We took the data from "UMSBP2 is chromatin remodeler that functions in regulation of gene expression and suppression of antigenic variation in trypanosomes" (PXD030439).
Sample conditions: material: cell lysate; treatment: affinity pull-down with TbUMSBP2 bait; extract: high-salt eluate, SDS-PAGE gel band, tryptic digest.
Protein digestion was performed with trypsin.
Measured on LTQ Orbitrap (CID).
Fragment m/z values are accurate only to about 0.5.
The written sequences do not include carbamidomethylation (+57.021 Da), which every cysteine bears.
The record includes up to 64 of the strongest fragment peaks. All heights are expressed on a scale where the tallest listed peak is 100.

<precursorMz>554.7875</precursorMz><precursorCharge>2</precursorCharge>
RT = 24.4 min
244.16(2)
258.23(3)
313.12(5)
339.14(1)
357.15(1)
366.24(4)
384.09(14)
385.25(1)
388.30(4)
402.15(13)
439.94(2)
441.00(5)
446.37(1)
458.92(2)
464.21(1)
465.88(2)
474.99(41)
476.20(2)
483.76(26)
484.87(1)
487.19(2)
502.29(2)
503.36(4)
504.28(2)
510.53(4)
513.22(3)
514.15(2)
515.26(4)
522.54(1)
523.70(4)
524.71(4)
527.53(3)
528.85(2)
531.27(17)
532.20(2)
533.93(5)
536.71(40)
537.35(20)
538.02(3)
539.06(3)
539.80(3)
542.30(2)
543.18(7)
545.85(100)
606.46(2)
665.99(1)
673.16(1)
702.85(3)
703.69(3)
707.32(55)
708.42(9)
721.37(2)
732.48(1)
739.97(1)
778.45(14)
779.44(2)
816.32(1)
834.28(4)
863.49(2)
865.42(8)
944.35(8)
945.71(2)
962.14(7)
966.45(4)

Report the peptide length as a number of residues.
A total of 11 residues.

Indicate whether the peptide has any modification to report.
None.

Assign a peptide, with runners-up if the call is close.
AATSAFGDLQK, firm, 99%

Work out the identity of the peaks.
388.30 y3 +LQK | 503.36 y4 +D | 707.32 y6 +FG | 778.45 y7 +A | 865.42 y8 +S | 966.45 y9 +T | 483.76 y9++ | 244.16 b3 +AAT | 402.15 b5 +SA | 721.37 b8 +FGD | 834.28 b9 +L | 258.23 y2-NH3 | 542.30 y5-H2O | 543.18 y5-NH3 | 474.99 y9-H2O++ | 313.12 b4-H2O | 384.09 b5-H2O | 531.27 b6-H2O | 944.35 b10-H2O | 545.85 prec-H2O++ | 385.25 b5-H2O M+1 | 504.28 y4 M+1 | 532.20 b6-H2O M+1 | 708.42 y6 M+1 | 779.44 y7 M+1